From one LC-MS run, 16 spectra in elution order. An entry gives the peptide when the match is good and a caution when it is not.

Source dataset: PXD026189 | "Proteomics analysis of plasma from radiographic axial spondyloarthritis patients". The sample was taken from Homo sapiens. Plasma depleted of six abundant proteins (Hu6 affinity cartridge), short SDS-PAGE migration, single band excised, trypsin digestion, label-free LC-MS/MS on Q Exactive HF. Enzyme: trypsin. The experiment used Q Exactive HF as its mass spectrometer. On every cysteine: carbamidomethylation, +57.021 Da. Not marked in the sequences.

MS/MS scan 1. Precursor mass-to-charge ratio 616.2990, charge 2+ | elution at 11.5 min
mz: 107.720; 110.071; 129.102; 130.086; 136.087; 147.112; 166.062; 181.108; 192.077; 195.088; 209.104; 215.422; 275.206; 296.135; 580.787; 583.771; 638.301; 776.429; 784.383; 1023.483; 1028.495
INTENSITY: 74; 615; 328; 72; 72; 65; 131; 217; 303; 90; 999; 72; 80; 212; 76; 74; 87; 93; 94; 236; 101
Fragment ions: [(147.112, "y1 +K"), (275.206, "y2 +K"), (776.429, "y6"), (1023.483, "y8 +SC"), (580.787, "y9++ +H"), (209.104, "b2 +AH"), (296.135, "b3 +S"), (129.102, "y1-H2O"), (130.086, "y1-NH3"), (181.108, "a2"), (110.071, "Imm-H")]
Best candidate: AHSCPSVW[Dioxidation]KK, 0.85; or none of these, 0.15
Molecular formula: C53H82N16O16S
Explained intensity: 73%
Source protein: Vitamin K-dependent protein S (PROS1, P07225)
Residues: 663-672

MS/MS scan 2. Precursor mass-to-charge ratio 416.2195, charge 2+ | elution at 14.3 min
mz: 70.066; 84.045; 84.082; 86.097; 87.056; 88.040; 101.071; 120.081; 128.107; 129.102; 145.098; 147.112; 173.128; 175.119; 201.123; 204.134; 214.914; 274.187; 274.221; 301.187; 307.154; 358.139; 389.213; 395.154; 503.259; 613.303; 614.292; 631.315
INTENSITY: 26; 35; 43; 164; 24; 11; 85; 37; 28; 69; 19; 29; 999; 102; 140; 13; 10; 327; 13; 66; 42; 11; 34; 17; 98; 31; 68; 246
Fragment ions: [(175.119, "y1 +R"), (274.187, "y2 +V"), (389.213, "y3 +N[Deamidated]"), (503.259, "y4 +N"), (631.315, "y5 +Q"), (201.123, "b2 +SI"), (614.292, "y5-NH3"), (173.128, "a2"), (301.187, "a3"), (84.045, "Imm-Q-NH3"), (86.097, "Imm-L/I"), (87.056, "Imm-N"), (101.071, "Imm-Q")]
Best candidate: SIQNN[Deamidated]VR, 0.98
Molecular formula: C33H58N12O13
Explained intensity: 86%
Source protein: Inter-alpha-trypsin inhibitor heavy chain H4 (ITIH4, Q14624)
Residues: 397-403

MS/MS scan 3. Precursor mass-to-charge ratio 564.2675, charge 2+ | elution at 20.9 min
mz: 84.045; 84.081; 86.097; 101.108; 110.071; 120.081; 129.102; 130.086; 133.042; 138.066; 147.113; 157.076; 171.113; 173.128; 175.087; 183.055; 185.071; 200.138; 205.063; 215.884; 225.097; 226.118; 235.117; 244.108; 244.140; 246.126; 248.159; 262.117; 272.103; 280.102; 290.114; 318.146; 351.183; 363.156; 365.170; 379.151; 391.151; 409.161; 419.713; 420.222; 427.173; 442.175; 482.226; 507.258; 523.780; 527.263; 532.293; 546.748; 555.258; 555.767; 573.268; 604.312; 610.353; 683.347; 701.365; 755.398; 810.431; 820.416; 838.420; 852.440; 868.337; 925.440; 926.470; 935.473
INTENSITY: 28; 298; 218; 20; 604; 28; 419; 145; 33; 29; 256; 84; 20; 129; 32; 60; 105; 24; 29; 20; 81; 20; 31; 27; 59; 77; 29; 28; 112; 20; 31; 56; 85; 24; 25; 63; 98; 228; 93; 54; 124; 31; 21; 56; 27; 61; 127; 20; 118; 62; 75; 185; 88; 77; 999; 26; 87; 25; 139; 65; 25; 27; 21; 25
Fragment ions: [(147.113, "y1 +K"), (420.222, "y3 +CI"), (507.258, "y4 +S"), (604.312, "y5 +P"), (701.365, "y6 +P"), (351.183, "y6++"), (838.420, "y7 +H"), (419.713, "y7++"), (925.440, "y8 +S"), (290.114, "b2 +W[Oxidation]S"), (427.173, "b3 +H"), (868.337, "b7"), (129.102, "y1-H2O"), (130.086, "y1-NH3"), (683.347, "y6-H2O"), (820.416, "y7-H2O"), (272.103, "b2-H2O"), (409.161, "b3-H2O"), (175.087, "a1"), (262.117, "a2"), (555.258, "precursor-H2O++"), (225.097, "internal SH"), (235.117, "internal HP"), (442.175, "internal PPSC"), (84.081, "Imm-K-NH3"), (86.097, "Imm-L/I"), (101.108, "Imm-K"), (110.071, "Imm-H"), (133.042, "Imm-C(cam)")]
Best candidate: W[Oxidation]SHPPSCIK, 0.90
Molecular formula: C50H74N14O14S
Explained intensity: 72%
Source protein: Complement factor H (CFH, P08603)
Residues: 978-986

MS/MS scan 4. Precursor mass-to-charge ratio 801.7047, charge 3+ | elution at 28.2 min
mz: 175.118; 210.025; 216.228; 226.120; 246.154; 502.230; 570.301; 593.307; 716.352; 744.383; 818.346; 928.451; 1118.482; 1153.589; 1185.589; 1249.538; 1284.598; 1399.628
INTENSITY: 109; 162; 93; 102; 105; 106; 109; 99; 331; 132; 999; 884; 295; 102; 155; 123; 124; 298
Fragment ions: [(175.118, "y1 +R"), (246.154, "y2 +A"), (818.346, "y7"), (502.230, "y9++ +GK"), (1118.482, "y10 +N[Deamidated]"), (1249.538, "y11 +M"), (744.383, "b6"), (928.451, "b8 +PS"), (1153.589, "b10 +PQ"), (1284.598, "b11 +M"), (1399.628, "b12 +N[Deamidated]")]
Best candidate: IRLCNSPSPQMN[Deamidated]GKPCEGEAR via the M+1 peak, 0.90
Molecular formula: C96H160N32O34S3
Explained intensity: 76%
Source protein: Thrombospondin-1 (THBS1, P07996)
Residues: 459-479

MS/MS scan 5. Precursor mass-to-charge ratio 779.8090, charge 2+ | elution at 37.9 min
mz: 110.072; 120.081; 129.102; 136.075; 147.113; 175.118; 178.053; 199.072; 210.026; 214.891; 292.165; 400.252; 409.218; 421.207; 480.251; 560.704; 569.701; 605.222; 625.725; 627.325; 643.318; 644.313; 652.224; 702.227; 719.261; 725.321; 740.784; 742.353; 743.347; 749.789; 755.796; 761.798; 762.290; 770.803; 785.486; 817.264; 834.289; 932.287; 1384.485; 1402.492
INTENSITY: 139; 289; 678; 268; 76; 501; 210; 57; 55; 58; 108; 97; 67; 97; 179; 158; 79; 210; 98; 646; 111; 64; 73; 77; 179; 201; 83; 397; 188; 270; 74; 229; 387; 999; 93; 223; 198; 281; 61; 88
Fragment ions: [(175.118, "y1 +R"), (409.218, "y3 +SF"), (480.251, "y4 +A"), (627.325, "y5 +F"), (742.353, "y6 +D"), (569.701, "y9++ +E[Cation:Ca]ND"), (292.165, "b2 +YK"), (421.207, "b3 +E"), (702.227, "b5 +E[Cation:Ca]N"), (817.264, "b6 +D"), (932.287, "b7 +D"), (1384.485, "b11"), (725.321, "y6-NH3"), (560.704, "y9-H2O++"), (625.725, "y10-NH3++"), (770.803, "precursor-H2O++"), (120.081, "Imm-F"), (136.075, "Imm-Y")]
Best candidate: YKEENDDFASFR plus a calcium ion in place of two protons (+37.947 Da), site not determined, 0.80; or KYEENDDFASFR with a calcium ion in place of two protons (+37.947 Da); the site is not settled, 0.10
The order of two neighbouring residues is in doubt.

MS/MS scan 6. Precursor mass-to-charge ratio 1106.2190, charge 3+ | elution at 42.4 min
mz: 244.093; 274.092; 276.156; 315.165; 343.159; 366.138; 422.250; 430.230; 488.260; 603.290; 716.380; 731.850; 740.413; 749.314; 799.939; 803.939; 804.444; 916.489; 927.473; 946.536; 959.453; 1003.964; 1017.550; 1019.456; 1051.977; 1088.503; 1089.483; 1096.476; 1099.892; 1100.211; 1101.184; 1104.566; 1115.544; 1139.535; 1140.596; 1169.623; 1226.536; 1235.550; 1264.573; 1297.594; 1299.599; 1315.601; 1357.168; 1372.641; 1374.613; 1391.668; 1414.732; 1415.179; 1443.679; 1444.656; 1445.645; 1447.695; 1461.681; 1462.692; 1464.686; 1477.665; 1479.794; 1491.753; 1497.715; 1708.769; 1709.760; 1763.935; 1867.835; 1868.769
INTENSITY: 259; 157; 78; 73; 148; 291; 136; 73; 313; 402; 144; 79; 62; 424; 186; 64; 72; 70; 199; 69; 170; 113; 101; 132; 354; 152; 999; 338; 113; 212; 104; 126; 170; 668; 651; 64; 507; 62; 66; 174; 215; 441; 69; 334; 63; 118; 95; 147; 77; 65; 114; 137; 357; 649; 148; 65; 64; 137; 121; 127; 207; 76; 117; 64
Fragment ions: [(488.260, "y4"), (603.290, "y5 +N[Deamidated]"), (716.380, "y6 +L"), (916.489, "y8 +SL"), (1104.566, "y10 +ST"), (1462.692, "y13 +PTC"), (731.850, "y13++"), (1709.760, "y15 +SC"), (1447.695, "y25++"), (422.250, "b4"), (803.939, "b14++"), (927.473, "b16++ +SC"), (1357.168, "b24++"), (1099.892, "precursor-H2O+++"), (1100.211, "precursor-NH3+++"), (315.165, "internal VSQ"), (804.444, "b14++ M+1")]
Best candidate: KGHVLFRPTVSQQQSCPTCSTSLLN[Deamidated]GHFK via the M+1 peak, 0.90
Molecular formula: C143H227N43O44S2
Explained intensity: 24%
Source protein: Inter-alpha-trypsin inhibitor heavy chain H1 (ITIH1, P19827)
Residues: 229-257

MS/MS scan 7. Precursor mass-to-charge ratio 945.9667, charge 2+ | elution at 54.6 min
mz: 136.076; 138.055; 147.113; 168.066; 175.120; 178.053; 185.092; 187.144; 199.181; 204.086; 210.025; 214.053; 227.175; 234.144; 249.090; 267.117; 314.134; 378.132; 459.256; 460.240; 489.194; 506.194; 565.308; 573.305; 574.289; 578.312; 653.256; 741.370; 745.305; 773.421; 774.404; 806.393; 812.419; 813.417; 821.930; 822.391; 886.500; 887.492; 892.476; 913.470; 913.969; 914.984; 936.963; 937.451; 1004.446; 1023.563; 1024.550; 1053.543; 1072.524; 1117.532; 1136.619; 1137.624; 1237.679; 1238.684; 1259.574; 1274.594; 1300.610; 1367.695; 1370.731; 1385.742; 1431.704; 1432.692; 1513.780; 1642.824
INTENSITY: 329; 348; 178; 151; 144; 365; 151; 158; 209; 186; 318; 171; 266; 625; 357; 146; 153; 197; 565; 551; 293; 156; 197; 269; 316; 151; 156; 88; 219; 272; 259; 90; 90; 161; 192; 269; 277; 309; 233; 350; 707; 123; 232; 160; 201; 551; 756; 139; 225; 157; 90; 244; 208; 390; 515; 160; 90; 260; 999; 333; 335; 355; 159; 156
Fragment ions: [(147.113, "y1 +K"), (234.144, "y2 +S"), (459.256, "y4 +PQ"), (574.289, "y5 +N[Deamidated]"), (774.404, "y7 +TV"), (887.492, "y8 +L"), (1024.550, "y9 +H"), (1137.624, "y10 +I"), (1238.684, "y11 +T"), (1385.742, "y12 +F"), (1513.780, "y13 +Q"), (1642.824, "y14 +E"), (821.930, "y14++"), (249.090, "b2 +TM[Oxidation]"), (378.132, "b3 +E"), (506.194, "b4 +Q"), (653.256, "b5 +F"), (1004.446, "b8 +TIH"), (1117.532, "b9 +L"), (1432.692, "b12 +TVN[Deamidated]"), (813.417, "y14-NH3++"), (185.092, "b2-CH4SO"), (314.134, "b3-CH4SO"), (1053.543, "b9-CH4SO"), (1300.610, "b11-NH3"), (913.969, "precursor-CH4SO++"), (936.963, "precursor-H2O++"), (937.451, "precursor-NH3++")]
Best candidate: TM[Oxidation]EQFTIHLTVN[Deamidated]PQSK, 0.60; or TM[Oxidation]EQFTIHLTVNPQ[Deamidated]SK, 0.30
The peaks do not settle the modification site.
Source protein: Inter-alpha-trypsin inhibitor heavy chain H1 (ITIH1, P19827)
Residues: 142-157

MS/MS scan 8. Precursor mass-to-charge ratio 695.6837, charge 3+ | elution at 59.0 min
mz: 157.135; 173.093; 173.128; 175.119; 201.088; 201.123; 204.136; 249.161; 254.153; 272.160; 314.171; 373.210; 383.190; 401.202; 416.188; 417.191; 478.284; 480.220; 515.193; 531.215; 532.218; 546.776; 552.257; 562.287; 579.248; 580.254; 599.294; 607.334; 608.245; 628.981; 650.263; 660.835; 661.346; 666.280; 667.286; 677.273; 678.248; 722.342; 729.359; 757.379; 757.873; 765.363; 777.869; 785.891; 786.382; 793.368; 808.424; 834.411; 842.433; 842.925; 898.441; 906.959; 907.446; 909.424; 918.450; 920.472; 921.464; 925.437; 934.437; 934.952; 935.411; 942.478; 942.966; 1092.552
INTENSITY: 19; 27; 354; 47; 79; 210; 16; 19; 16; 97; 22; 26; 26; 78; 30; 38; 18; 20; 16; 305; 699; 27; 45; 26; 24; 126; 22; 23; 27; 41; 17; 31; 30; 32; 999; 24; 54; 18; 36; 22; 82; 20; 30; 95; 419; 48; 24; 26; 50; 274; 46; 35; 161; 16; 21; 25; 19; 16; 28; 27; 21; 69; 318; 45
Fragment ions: [(175.119, "y1 +R"), (478.284, "y3 +FR"), (607.334, "y4 +E"), (1092.552, "y8"), (546.776, "y8++"), (660.835, "y10++ +LD"), (729.359, "y11++ +H"), (757.873, "y12++ +G"), (786.382, "y13++ +G"), (842.925, "y14++ +L"), (907.446, "y15++ +E"), (942.966, "y16++ +A"), (628.981, "y16+++"), (201.123, "b2 +SL"), (272.160, "b3 +A"), (401.202, "b4 +E"), (777.869, "y13-NH3++"), (834.411, "y14-NH3++"), (898.441, "y15-H2O++"), (934.437, "y16-NH3++"), (254.153, "b3-H2O"), (383.190, "b4-H2O"), (173.128, "a2"), (373.210, "a4"), (173.093, "internal AE-CO"), (201.088, "internal AE"), (314.171, "internal LAE")]
Best candidate: SLAELGGHLDQ[Deamidated]QVEEFRR, 0.50; or SLAELGGHLDQQ[Deamidated]VEEFRR, 0.45
The peaks do not settle the modification site.
Source protein: Apolipoprotein A-IV (APOA4, P06727)
Residues: 288-305

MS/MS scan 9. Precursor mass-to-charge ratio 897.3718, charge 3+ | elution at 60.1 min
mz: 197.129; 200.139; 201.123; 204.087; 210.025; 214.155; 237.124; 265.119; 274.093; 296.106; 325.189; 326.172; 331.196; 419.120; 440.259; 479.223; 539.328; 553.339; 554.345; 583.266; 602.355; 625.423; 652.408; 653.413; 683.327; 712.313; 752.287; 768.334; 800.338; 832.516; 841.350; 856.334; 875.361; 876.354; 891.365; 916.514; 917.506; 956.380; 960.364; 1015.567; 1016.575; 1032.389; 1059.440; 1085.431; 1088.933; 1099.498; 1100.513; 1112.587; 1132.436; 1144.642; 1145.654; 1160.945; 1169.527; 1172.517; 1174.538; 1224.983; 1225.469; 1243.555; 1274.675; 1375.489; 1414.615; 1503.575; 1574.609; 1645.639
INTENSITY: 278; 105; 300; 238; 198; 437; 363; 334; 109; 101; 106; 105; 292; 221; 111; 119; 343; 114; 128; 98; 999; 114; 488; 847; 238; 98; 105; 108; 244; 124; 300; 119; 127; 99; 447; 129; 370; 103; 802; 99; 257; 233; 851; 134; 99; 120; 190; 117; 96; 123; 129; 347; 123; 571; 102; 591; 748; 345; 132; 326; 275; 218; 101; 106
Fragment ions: no assignments
Best candidate: no confident match

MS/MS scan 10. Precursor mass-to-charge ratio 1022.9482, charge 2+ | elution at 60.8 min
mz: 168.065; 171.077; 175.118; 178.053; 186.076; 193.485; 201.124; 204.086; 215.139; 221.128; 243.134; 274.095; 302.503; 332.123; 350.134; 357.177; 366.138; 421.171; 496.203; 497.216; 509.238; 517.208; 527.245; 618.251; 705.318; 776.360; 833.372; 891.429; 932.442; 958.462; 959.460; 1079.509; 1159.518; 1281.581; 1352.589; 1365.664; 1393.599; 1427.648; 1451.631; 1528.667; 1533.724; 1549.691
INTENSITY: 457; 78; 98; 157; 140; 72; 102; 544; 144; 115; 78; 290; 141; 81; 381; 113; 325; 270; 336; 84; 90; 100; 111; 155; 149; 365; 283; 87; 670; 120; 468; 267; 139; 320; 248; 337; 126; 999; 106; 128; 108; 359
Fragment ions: [(496.203, "y5"), (1427.648, "y15"), (1528.667, "y16 +T"), (357.177, "b4"), (517.208, "b5 +C"), (618.251, "b6 +T"), (1159.518, "b12"), (1393.599, "b14 +YA"), (1549.691, "b16 +GV"), (705.318, "y8-H2O"), (350.134, "internal DYA"), (421.171, "internal FSDA")]
Best candidate: ADIGCTPGSGKDYAGVFSDAG, 0.90
Molecular formula: C86H129N23O33S
Explained intensity: 33%
Source protein: Complement C3 (C3, P01024)
Residues: 623-643

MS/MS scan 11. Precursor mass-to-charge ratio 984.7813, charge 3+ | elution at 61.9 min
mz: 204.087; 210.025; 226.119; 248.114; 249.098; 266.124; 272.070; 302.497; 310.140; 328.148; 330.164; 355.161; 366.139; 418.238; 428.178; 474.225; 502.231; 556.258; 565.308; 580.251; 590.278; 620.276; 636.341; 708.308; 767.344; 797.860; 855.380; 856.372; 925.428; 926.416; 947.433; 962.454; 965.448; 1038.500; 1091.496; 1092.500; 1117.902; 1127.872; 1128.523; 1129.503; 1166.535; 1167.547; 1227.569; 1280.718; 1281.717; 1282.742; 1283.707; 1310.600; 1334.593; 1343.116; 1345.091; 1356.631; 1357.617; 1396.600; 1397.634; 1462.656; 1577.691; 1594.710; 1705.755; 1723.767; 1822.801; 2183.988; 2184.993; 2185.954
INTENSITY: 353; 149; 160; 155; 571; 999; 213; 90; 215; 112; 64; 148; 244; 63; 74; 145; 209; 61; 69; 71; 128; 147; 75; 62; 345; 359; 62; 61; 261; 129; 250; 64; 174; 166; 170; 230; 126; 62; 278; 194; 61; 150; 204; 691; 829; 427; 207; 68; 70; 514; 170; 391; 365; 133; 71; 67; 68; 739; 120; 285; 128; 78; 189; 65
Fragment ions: [(1343.116, "y23++"), (266.124, "b2 +HQ"), (1345.091, "b23++"), (1723.767, "y15-H2O"), (1334.593, "y23-NH3++"), (248.114, "b2-H2O"), (249.098, "b2-NH3"), (310.140, "internal TPE-H2O"), (328.148, "internal TPE")]
Best candidate: HQKTPENYPNAGLTM[Oxidation]NYCRNPDADK via the M+2 peak, 0.25; or none of these, 0.75

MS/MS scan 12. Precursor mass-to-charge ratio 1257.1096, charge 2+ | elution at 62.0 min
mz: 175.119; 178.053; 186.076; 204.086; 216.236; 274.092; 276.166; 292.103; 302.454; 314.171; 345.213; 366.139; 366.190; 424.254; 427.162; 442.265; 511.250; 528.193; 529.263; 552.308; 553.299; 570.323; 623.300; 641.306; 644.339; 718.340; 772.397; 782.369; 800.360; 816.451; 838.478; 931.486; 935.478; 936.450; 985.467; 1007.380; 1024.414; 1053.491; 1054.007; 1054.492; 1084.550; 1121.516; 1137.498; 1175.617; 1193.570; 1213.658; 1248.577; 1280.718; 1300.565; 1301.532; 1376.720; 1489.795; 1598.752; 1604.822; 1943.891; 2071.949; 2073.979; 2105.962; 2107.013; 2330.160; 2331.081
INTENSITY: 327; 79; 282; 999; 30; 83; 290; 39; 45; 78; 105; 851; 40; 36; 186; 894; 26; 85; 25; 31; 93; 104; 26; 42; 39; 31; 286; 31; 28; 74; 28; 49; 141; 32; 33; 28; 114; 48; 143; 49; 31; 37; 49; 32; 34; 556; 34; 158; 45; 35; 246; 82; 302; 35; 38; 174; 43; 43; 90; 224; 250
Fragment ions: [(345.213, "y3 +PTK"), (442.265, "y4 +P"), (570.323, "y5 +Q"), (816.451, "y7 +FV"), (931.486, "y8 +D"), (1213.658, "y11 +PGK"), (1376.720, "y12 +Y"), (1489.795, "y13 +I"), (1604.822, "y14 +D"), (1121.516, "y19++"), (1024.414, "b9"), (1137.498, "b10 +I"), (1300.565, "b11 +Y"), (1943.891, "b17"), (2071.949, "b18 +Q"), (424.254, "y4-H2O"), (552.308, "y5-H2O"), (553.299, "y5-NH3"), (1007.380, "b9-NH3"), (1248.577, "precursor-NH3++"), (644.339, "internal PGKDFV")]
Best candidate: IASFSQ[Deamidated]NCDIYPGKDFVQPPTK, 0.65; or IASFSQN[Deamidated]CDIYPGKDFVQPPTK, 0.20; or none of these, 0.15
The peaks do not settle the modification site.
Source protein: Kininogen-1 (KNG1, P01042)
Residues: 241-262

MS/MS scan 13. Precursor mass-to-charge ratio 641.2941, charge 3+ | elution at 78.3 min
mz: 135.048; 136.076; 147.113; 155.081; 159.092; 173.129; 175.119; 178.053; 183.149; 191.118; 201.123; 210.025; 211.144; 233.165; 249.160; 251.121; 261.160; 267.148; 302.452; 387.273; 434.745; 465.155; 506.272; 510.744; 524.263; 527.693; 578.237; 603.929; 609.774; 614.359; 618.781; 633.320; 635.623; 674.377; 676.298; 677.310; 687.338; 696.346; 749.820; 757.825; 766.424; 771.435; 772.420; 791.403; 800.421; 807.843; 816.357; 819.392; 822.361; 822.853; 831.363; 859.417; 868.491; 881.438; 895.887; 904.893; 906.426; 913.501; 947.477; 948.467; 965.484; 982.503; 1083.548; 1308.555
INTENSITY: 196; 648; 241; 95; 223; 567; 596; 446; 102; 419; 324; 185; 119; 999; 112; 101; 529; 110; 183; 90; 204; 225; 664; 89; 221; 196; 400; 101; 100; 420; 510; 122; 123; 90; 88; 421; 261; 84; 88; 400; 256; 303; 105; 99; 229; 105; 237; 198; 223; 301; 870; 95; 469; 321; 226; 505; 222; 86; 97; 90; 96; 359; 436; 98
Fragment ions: [(175.119, "y1 +R"), (387.273, "y3 +VL"), (674.377, "y6 +ASE"), (771.435, "y7 +P"), (868.491, "y8 +P"), (434.745, "y8++"), (618.781, "y11++ +SE[Cation:Ca]N"), (676.298, "y12++ +D"), (757.825, "y13++ +Y"), (831.363, "y14++ +F"), (904.893, "y15++ +F"), (261.160, "b2 +IF"), (609.774, "y11-H2O++"), (822.361, "y14-H2O++"), (822.853, "y14-NH3++"), (895.887, "y15-H2O++"), (233.165, "a2"), (635.623, "precursor-NH3+++"), (136.076, "Imm-Y")]
Best candidate: IFFYDSENPPASEVLR and a calcium ion in place of two protons (+37.947 Da), position not fixed by the fragments, 0.90
Source protein: Serum paraoxonase/arylesterase 1 (PON1, P27169)
Residues: 291-306

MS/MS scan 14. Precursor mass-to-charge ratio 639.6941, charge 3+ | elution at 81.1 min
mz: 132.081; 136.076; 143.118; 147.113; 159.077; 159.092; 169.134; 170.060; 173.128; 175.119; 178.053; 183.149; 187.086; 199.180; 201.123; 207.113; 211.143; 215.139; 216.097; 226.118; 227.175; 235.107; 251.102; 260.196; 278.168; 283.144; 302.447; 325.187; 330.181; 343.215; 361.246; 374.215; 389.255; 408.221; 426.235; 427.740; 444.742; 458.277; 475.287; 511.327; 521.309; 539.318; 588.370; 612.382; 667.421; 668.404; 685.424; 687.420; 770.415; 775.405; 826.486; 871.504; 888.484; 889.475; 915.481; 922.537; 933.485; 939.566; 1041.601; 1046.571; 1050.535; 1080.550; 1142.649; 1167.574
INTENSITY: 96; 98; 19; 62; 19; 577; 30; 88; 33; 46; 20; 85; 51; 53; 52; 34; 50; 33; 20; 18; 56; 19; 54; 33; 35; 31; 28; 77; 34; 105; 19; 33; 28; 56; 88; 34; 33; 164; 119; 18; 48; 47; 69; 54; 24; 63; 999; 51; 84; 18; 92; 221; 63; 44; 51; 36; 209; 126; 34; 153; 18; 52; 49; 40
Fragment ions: [(147.113, "y1 +K"), (260.196, "y2 +L"), (361.246, "y3 +T"), (475.287, "y4 +N"), (588.370, "y5 +I"), (685.424, "y6 +P"), (343.215, "y6++"), (871.504, "y7 +W"), (1041.601, "y9 +GL"), (521.309, "y9++"), (1142.649, "y10 +T"), (389.255, "b3 +KFI"), (933.485, "b8"), (1046.571, "b9 +L"), (667.421, "y6-H2O"), (668.404, "y6-NH3"), (427.740, "y7-NH3++"), (915.481, "b8-H2O"), (159.077, "internal TG"), (183.149, "internal PI-CO"), (211.143, "internal PI"), (215.139, "internal LT"), (216.097, "internal NT"), (325.187, "internal PIN"), (426.235, "internal PINT"), (539.318, "internal PINTL"), (159.092, "Imm-W")]
Best candidate: KFICP[Oxidation]LTGLWPINTLK, 0.70; or none of these, 0.30

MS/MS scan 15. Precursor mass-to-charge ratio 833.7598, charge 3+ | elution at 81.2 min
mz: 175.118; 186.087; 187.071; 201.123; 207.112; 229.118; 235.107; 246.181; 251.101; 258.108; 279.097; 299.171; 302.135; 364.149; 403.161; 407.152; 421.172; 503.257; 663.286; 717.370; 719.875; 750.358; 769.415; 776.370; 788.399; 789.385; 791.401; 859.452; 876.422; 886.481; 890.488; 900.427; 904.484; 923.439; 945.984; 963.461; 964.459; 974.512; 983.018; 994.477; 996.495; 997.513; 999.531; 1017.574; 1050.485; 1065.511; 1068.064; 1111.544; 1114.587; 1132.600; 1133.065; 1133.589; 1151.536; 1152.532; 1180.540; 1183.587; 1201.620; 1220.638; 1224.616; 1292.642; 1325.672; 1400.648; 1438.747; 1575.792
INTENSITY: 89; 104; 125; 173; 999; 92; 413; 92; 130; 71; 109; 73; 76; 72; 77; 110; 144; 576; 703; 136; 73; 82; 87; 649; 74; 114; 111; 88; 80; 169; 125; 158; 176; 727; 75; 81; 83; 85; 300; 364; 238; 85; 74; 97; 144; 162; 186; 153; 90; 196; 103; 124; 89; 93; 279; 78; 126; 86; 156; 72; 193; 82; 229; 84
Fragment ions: [(246.181, "y2 +VK"), (859.452, "y7"), (996.495, "y8 +H"), (1111.544, "y9 +D"), (1224.616, "y10 +L"), (1325.672, "y11 +T"), (1438.747, "y12 +L"), (719.875, "y12++"), (769.415, "y13++ +V"), (890.488, "y15++ +LE"), (983.018, "y17++ +GQ"), (1068.064, "y19++ +GL"), (1132.600, "y20++ +E"), (235.107, "b2 +SF"), (364.149, "b3 +E"), (421.172, "b4 +G"), (945.984, "y16-NH3++"), (974.512, "y17-NH3++"), (403.161, "b4-H2O"), (207.112, "a2"), (299.171, "internal LGQ")]
Best candidate: SFEGLGQLEVLTLDHNQ[Deamidated]LQEVK via the M+1 peak, 0.90
Molecular formula: C110H176N28O38
Explained intensity: 36%
Source protein: Insulin-like growth factor-binding protein complex acid labile subunit (IGFALS, P35858)
Residues: 333-354

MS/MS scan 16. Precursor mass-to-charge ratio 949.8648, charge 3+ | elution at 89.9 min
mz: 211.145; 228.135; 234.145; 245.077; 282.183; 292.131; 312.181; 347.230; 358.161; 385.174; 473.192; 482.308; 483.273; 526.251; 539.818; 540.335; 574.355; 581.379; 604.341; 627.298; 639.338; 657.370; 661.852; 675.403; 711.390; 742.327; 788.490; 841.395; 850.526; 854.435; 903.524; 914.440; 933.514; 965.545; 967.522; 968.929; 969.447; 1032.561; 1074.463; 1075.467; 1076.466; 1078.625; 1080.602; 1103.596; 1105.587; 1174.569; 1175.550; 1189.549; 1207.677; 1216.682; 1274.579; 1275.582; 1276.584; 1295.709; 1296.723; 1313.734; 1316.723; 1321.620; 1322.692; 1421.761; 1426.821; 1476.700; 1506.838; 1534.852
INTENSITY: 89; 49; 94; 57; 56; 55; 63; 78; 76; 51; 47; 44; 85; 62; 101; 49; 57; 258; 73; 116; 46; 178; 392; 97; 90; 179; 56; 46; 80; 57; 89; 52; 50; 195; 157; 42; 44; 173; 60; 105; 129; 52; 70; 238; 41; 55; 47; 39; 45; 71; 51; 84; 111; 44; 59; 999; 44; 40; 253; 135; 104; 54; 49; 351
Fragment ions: no assignments
Best candidate: no peptide assigned